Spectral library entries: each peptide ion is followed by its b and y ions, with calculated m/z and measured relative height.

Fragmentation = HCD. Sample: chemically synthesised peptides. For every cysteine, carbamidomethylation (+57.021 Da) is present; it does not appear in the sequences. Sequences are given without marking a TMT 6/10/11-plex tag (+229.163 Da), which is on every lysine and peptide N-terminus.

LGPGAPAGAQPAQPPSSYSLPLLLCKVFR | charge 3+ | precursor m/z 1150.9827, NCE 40
175.119 15 y1
322.187 4 y2
343.254 21 b1
400.276 19 b2
554.350 24 b4
625.387 100 b5
687.928 10 y9^2+
722.440 4 b6
744.470 3 y10^2+
778.514 3 y4
793.477 17 b7
850.498 31 b8
921.536 45 b9
938.544 21 y5
1005.076 11 y15^2+
1049.594 67 b10
1051.628 12 y6
1053.603 18 y16^2+
1164.712 8 y7
1217.684 17 b12
1277.797 5 y8
1345.743 9 b13
1374.849 55 y9
1487.933 7 y10
1574.965 9 y11
1738.029 3 y12
1912.093 3 y14

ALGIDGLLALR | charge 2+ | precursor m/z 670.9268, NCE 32
175.119 44 y1
301.207 33 b1
414.291 22 b2
642.430 100 y6
699.424 78 b5
756.445 22 b6
757.457 11 y7
869.529 22 b7
870.541 11 y8
927.562 22 y9
982.613 11 b8
1040.646 22 y10
1053.651 22 b9
1166.735 11 b10

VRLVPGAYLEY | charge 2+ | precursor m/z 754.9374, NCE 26
182.081 3 y1
311.124 3 y2
424.208 2 y3
461.805 3 b7^2+
543.337 22 b8^2+
599.879 40 b9^2+
664.400 100 b10^2+
697.492 15 b4
812.383 11 y7
922.604 9 b7
1085.667 20 b8
1180.636 1 y10
1198.751 16 b9
1327.794 4 b10

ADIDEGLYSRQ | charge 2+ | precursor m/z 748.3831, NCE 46
147.076 17 y1
301.207 22 b1
303.178 6 y2
416.234 100 b2
529.318 19 b3
553.273 4 y4
644.345 77 b4
666.357 2 y5
723.378 15 y6
773.388 24 b5
830.409 57 b6
852.421 16 y7
943.493 9 b7
967.448 2 y8
1080.532 6 y9
1195.559 2 y10

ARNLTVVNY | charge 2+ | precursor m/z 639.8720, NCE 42
182.081 23 y1
296.124 17 y2
301.207 11 b1
342.721 14 b4^2+
393.245 100 b5^2+
395.193 1 y3
442.779 69 b6^2+
457.308 15 b2
492.314 27 b7^2+
549.335 19 b8^2+
571.351 11 b3
684.435 11 b4
785.483 65 b5
884.552 51 b6
978.537 2 y8
983.620 10 b7
1097.663 5 b8

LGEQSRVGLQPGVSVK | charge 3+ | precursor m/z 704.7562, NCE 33
343.254 32 b1
376.276 55 y1
400.276 5 b2
408.263 44 y6^2+
450.759 24 b6^2+
475.344 20 y2
500.293 5 b7^2+
528.804 5 b8^2+
529.318 23 b3
562.376 61 y3
585.346 15 b9^2+
649.375 100 b10^2+
657.377 14 b4
661.445 12 y4
684.930 5 y11^2+
697.901 8 b11^2+
718.466 20 y5
726.412 20 b12^2+
728.446 11 y12^2+
744.409 5 b5
775.946 23 b13^2+
792.475 24 y13^2+
815.519 95 y6
819.462 14 b14^2+
856.996 6 y14^2+
868.996 6 b15^2+
885.507 52 y15^2+
943.577 5 y7
1169.684 3 b9
1212.751 5 y10
1297.743 8 b10

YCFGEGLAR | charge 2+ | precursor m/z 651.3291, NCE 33
175.119 100 y1
246.156 8 y2
359.240 3 y3
393.234 43 b1
416.262 80 y4
545.304 4 y5
553.264 25 b2
602.326 15 y6
700.333 20 b3
749.394 16 y7
757.354 17 b4
886.397 42 b5
909.425 36 y8
943.418 56 b6
1056.502 30 b7
1127.539 24 b8

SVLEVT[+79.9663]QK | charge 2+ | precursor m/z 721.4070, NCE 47
317.202 100 b1
376.276 33 y1
416.271 78 b2
504.334 18 y2
529.355 43 b3
658.397 50 b4
757.466 8 b5